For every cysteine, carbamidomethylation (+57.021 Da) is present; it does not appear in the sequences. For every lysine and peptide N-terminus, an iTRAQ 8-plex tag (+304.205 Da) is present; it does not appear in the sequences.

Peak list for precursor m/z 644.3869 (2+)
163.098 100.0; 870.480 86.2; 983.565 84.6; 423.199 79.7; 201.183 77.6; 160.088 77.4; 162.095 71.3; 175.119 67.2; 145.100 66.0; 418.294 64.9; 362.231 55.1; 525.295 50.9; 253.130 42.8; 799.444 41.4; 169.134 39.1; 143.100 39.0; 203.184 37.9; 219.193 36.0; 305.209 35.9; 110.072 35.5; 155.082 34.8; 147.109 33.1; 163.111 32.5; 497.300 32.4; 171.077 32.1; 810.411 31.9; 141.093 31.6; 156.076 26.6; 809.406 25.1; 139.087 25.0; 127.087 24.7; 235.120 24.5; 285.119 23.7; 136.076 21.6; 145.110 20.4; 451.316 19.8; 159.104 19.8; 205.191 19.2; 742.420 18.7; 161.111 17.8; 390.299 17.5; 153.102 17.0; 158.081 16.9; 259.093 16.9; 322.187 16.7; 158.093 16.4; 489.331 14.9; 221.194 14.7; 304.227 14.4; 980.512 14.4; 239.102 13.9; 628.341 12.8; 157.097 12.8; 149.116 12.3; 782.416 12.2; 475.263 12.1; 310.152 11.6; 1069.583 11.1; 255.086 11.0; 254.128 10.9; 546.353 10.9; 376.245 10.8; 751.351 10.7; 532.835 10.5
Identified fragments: 870.480 is y10 | 175.119 is y1 | 418.294 is b1 | 799.444 is y9 | 742.420 is y8 | 390.299 is a1 | 158.093 is y1-NH3 | 489.331 is b2 | 628.341 is y7-NH3 | 782.416 is y9-NH3 | 475.263 is y5 | 546.353 is b3
Shortlist:
1. IAGPGLGSGVR (0.99)
Modified residues: only the fixed ones | Cleavages seen: 5 of 10 | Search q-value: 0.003 | Precursor neutral mass: 1286.759 Da

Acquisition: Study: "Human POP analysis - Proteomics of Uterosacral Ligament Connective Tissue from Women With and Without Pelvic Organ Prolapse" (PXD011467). Material from Homo sapiens was analysed. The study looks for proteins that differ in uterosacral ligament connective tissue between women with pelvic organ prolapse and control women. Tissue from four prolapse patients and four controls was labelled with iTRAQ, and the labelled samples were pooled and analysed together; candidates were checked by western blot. Recorded for this sample: material: uterosacral ligament connective tissue. The proteins underwent trypsin digestion. Spectra were acquired on Q Exactive.